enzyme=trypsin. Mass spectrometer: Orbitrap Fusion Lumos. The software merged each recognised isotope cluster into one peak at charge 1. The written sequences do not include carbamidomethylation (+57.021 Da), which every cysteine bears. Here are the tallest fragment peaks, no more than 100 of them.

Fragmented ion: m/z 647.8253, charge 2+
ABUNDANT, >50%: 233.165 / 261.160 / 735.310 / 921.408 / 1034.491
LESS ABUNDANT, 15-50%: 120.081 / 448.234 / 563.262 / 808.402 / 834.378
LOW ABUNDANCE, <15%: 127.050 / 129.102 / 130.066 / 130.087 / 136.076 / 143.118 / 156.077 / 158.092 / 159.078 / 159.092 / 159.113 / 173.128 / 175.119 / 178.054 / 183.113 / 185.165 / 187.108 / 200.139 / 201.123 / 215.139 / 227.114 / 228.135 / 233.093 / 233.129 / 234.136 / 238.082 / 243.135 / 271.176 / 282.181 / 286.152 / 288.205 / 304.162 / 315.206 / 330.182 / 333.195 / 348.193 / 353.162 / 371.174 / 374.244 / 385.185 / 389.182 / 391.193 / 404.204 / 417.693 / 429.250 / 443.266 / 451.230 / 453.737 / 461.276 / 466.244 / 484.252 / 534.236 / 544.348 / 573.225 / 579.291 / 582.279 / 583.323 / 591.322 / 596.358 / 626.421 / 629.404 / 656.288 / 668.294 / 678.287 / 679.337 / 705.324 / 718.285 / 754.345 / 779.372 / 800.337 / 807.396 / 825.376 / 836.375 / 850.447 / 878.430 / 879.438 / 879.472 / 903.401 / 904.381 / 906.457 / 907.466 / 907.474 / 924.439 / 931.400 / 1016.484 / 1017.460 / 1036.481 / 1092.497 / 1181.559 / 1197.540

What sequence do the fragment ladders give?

Neutral mass 1293.636 Da (precursor m/z 647.8253, 2+).

y-ion series, C-terminus onward, starting at 19.018 (water plus a proton):
y1 175.119: +156.101 = R
y2 288.205: +113.086 = L/I
y3 448.234: +160.029 = C(+57.02)
y4 563.262: +115.028 = D
y5 678.287: +115.025 = D
y6 735.310: +57.023 = G
y7 834.378: +99.068 = V
y8 921.408: +87.030 = S
y9 1034.491: +113.083 = L/I
y10 1181.559: +147.068 = F
What is left from the last y ion to MH+: 113.08 = L/I

Take a proton (1.007) as the start and read the b series from the N-terminus:
b2 261.160: +260.153 = a mass that would fit F + L/I
b3 374.244: +113.084 = L/I
b4 461.276: +87.032 = S

The match is the peptide LFLSVGDDCLR. Its calculated mass is 1293.639 Da. These steps cannot tell L from I.

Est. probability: 0.99
Fragment annotation: F immonium 120.081; y1-NH3 158.092; SV-CO internal 159.113; LS-CO internal 173.128; y1 175.119; LS-H2O internal 183.113; SV internal 187.108; LS internal 201.123; a2 233.165; b2 261.160; y2-NH3 271.176; y2 288.205; FLS-H2O internal 330.182; FLS internal 348.193; b3 374.244; y7++ 417.693; b4-H2O 443.266; y3 448.234; b4 461.276; y4 563.262; y10-H2O++ 582.279; y5 678.287; y6-NH3 718.285; y6 735.310; y7 834.378; y8-H2O 903.401; y8-NH3 904.381; y8 921.408; y9-H2O 1016.484; y9-NH3 1017.460; y9 1034.491; y10 1181.559